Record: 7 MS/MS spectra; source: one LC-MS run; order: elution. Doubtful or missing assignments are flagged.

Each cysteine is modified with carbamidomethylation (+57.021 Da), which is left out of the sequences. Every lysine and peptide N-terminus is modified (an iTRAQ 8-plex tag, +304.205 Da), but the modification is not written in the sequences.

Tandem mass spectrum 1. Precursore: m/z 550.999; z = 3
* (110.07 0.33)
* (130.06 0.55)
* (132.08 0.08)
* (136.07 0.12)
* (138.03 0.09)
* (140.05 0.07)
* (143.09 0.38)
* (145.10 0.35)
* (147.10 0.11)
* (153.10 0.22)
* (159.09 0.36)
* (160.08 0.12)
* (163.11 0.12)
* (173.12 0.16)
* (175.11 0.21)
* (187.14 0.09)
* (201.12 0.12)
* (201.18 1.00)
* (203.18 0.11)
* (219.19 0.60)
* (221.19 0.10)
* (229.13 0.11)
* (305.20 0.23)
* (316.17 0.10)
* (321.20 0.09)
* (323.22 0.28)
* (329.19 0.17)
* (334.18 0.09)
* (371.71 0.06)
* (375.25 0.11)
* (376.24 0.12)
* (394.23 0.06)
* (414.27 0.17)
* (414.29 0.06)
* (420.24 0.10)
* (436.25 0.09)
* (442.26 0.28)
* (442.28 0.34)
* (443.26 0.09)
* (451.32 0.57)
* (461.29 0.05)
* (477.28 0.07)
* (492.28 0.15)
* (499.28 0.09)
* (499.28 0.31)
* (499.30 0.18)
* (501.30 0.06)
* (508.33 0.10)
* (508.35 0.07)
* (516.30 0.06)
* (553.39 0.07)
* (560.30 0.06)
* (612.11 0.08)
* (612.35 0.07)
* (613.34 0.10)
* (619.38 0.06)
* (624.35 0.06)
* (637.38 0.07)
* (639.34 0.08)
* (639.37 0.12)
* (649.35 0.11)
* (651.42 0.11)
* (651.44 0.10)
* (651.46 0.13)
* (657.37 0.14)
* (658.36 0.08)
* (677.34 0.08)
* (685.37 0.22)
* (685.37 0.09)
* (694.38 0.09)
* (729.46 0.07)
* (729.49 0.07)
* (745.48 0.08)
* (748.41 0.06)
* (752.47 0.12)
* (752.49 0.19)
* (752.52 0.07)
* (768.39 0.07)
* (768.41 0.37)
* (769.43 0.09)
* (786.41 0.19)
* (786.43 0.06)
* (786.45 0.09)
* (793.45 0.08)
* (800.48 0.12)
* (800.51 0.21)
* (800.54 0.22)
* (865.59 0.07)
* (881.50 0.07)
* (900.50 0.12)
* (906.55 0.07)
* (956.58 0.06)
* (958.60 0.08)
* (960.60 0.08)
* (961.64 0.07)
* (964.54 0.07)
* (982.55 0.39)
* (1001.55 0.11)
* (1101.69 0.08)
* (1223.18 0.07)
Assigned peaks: b3-H2O 2+ = 334.18; a1 = 414.27; b1 = 442.28; y1 = 451.32; b2 = 499.30; y3 = 651.44; a3 = 657.37; b3 = 685.37; y4 = 752.49; b4-H2O = 768.41; b4 = 786.41; b5-H2O = 881.50; b6-H2O = 982.55
Best candidate: HGWTLTVTK (confidence 0.90)

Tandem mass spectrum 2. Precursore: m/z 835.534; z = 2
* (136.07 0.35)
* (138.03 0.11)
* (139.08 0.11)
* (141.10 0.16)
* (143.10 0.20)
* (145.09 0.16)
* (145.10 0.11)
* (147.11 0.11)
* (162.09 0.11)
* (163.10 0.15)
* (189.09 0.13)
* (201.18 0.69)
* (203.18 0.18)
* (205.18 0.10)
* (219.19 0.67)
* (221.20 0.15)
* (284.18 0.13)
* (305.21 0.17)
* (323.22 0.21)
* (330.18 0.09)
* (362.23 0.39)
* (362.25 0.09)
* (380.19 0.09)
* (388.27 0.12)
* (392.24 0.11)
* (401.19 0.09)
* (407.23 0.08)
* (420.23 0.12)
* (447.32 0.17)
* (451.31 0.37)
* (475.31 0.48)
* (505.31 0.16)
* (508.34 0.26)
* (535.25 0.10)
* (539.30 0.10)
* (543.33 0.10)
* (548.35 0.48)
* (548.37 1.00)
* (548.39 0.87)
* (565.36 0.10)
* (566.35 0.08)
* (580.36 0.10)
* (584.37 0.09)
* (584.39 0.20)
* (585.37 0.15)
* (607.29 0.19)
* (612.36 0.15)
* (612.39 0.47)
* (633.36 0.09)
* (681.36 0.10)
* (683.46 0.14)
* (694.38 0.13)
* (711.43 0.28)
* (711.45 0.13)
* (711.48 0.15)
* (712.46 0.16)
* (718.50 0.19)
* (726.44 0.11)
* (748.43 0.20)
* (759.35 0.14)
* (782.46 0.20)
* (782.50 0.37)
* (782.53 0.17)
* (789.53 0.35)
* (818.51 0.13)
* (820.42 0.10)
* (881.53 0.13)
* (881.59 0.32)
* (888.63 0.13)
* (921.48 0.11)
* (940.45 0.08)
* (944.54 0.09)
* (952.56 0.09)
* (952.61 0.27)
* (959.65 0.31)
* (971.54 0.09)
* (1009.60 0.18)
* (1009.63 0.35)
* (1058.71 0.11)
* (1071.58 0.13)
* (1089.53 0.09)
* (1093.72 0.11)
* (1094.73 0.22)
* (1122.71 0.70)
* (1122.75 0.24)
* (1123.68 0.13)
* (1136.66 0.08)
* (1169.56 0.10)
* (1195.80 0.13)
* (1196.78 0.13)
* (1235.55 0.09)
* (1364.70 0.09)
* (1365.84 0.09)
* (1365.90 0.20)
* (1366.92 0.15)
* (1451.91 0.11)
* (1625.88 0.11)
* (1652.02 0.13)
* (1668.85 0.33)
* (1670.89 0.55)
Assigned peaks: a2 = 447.32; y1 = 451.31; b2 = 475.31; b8 2+ = 505.31; y2 = 548.37; a3 = 584.39; b3 = 612.39; b4 = 711.45; b7 = 952.61; b8 = 1009.60; b9 = 1122.71
Best candidate: GLHVAVAGIPK (confidence 0.60)

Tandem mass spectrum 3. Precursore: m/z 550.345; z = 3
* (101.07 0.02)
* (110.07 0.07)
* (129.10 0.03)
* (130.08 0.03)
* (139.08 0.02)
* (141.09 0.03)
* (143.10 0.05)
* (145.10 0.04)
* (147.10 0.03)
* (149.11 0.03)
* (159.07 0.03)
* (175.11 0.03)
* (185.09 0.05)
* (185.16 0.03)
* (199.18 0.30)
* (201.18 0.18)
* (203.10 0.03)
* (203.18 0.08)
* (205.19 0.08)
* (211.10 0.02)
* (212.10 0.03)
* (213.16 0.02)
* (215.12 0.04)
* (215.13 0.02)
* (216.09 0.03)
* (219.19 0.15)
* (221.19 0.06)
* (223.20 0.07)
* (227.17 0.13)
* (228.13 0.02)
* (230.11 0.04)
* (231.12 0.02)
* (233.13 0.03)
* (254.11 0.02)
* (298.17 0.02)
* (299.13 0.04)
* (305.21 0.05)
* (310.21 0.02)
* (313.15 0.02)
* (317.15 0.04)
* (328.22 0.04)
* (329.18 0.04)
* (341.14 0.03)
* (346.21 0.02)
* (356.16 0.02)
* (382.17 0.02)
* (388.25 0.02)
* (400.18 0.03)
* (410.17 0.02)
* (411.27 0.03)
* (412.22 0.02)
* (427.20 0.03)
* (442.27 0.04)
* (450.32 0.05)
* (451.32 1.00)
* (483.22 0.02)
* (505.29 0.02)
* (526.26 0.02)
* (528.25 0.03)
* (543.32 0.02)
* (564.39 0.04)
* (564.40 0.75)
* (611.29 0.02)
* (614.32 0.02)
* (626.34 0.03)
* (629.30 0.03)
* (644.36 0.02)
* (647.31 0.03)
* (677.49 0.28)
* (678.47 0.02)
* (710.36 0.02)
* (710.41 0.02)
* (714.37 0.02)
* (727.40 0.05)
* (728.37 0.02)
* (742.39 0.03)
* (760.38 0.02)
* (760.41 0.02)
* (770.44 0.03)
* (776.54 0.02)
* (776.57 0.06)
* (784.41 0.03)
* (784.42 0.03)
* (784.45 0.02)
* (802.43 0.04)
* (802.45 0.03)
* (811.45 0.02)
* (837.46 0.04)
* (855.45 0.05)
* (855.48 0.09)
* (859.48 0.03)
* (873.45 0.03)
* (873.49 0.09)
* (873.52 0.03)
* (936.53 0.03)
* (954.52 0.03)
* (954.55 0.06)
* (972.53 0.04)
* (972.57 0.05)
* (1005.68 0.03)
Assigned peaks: none
Best candidate: not identified

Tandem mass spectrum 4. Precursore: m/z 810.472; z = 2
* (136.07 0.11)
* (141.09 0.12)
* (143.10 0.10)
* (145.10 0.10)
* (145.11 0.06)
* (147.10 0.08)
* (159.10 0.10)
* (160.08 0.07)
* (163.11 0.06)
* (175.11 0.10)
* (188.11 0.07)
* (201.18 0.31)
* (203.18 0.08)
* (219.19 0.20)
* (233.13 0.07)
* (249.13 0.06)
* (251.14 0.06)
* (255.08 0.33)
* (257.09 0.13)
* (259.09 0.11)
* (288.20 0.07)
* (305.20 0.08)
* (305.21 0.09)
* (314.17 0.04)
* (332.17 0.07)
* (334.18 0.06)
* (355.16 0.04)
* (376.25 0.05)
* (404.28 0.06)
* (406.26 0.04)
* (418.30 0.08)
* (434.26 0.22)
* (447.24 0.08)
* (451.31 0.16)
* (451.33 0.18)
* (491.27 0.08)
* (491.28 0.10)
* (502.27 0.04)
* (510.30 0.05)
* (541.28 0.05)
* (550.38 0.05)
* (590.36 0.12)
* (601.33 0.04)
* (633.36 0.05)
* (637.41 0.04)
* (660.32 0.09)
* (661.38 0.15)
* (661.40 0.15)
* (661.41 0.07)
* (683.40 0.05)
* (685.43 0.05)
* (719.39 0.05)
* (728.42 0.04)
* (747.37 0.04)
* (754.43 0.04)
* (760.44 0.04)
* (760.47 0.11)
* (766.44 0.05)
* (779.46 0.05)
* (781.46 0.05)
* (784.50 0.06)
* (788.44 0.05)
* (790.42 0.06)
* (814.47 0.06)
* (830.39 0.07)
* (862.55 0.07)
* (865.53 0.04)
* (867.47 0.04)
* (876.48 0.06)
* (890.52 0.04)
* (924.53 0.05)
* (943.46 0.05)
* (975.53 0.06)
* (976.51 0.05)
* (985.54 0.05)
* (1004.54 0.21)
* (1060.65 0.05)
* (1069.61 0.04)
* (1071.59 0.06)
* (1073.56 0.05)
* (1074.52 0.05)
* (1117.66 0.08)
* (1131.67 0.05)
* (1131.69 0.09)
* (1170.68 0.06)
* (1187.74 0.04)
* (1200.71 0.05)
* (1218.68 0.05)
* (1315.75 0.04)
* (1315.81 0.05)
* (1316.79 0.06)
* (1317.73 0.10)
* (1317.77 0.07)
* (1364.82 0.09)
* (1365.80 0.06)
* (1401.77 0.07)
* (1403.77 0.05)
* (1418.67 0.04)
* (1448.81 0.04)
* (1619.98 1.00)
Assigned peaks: none
Best candidate: unknown

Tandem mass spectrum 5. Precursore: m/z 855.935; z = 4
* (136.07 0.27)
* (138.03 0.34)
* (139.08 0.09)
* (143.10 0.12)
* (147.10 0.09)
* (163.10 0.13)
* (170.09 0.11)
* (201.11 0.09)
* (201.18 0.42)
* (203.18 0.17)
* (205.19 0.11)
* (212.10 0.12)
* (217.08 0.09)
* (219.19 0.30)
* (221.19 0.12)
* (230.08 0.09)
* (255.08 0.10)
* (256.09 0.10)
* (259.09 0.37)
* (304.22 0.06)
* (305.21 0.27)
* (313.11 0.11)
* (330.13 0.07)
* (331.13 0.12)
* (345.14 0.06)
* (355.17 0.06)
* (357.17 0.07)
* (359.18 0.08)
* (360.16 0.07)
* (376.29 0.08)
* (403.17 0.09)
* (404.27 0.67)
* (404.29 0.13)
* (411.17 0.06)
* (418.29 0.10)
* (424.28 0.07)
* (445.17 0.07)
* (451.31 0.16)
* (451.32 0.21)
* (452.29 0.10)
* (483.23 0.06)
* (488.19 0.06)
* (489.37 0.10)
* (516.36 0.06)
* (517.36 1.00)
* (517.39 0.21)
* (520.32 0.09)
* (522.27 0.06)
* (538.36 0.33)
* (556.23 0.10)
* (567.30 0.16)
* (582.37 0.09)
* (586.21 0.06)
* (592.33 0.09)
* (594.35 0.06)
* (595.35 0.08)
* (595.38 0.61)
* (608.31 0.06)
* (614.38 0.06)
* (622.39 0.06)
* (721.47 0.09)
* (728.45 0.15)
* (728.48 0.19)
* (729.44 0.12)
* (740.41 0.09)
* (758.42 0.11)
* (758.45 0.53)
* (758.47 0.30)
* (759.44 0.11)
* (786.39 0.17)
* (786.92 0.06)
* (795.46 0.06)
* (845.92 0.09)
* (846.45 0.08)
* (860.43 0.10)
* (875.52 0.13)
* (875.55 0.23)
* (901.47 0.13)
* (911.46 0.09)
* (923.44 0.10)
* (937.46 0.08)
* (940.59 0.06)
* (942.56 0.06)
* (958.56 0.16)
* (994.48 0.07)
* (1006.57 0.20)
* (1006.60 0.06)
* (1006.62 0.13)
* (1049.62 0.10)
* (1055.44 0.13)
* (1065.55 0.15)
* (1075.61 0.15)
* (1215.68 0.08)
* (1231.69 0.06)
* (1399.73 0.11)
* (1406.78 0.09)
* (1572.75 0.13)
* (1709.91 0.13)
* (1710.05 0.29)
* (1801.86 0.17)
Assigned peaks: none
Best candidate: not identified

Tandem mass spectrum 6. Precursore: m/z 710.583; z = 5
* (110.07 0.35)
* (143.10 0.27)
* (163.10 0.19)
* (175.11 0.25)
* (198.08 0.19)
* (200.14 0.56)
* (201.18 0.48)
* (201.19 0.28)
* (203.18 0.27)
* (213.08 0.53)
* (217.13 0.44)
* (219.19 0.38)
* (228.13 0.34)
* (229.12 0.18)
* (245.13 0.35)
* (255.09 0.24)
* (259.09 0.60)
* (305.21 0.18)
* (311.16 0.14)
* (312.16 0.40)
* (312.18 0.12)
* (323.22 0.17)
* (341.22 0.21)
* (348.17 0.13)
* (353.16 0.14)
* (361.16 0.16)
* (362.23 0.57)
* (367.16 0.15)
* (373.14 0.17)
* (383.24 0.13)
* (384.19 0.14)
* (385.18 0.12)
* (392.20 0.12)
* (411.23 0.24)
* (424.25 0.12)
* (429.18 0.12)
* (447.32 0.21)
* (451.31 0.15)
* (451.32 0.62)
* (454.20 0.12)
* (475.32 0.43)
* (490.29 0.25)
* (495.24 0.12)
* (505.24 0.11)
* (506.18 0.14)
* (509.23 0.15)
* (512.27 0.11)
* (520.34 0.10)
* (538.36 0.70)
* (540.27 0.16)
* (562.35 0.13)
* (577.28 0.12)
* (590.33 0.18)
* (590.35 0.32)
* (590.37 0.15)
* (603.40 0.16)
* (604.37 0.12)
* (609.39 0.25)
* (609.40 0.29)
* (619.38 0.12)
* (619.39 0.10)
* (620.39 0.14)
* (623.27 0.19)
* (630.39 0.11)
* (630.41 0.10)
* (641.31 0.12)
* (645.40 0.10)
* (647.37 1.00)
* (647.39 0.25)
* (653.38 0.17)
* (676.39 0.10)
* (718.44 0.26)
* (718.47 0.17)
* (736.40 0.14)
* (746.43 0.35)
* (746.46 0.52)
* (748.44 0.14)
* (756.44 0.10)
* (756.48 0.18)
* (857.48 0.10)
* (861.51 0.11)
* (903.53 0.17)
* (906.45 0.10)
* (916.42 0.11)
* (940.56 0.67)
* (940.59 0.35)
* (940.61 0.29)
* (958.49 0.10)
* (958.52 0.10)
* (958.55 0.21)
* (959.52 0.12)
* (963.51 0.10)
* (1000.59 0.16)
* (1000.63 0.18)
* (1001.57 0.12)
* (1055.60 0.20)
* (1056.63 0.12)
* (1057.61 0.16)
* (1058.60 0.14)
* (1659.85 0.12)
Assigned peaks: intact tag = 305.21; b1 = 362.23; a2 = 447.32; y1 = 451.32; b2 = 475.32; y2-H2O = 520.34; y2 = 538.36; y3 = 609.39; y4 = 756.44; y5 = 903.53; y6 = 1000.59
Best candidate: GLNGVPDVVECSFVQSNVTELPFFASK (confidence 0.90)

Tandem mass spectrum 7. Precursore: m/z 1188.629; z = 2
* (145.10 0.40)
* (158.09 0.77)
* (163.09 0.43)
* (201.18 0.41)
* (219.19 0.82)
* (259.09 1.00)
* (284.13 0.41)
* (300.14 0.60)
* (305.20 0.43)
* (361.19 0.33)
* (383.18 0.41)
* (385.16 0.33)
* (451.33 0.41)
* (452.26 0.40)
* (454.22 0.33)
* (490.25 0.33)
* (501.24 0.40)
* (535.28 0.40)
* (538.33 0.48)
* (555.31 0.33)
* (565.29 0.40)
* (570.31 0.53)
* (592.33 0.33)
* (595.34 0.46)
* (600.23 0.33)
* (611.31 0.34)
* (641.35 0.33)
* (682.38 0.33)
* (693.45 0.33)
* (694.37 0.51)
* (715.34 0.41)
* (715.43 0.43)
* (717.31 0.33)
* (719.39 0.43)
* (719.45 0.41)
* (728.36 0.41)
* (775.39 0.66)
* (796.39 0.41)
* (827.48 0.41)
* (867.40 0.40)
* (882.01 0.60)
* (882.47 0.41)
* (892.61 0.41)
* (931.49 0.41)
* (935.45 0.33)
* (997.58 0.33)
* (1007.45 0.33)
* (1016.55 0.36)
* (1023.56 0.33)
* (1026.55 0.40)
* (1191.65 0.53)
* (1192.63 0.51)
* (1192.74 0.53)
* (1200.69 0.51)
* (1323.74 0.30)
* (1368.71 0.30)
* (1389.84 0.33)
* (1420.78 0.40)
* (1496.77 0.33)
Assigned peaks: none
Best candidate: unknown

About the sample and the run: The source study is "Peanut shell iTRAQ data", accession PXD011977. organism=Arachis hypogaea. Experimental condition: run type: fraction series; material: shell; extract: high-pH reversed-phase peptide fraction; itraq channels: mixed treatment conditions. The proteins were cleaved with trypsin. MS/MS acquired on TripleTOF 5600.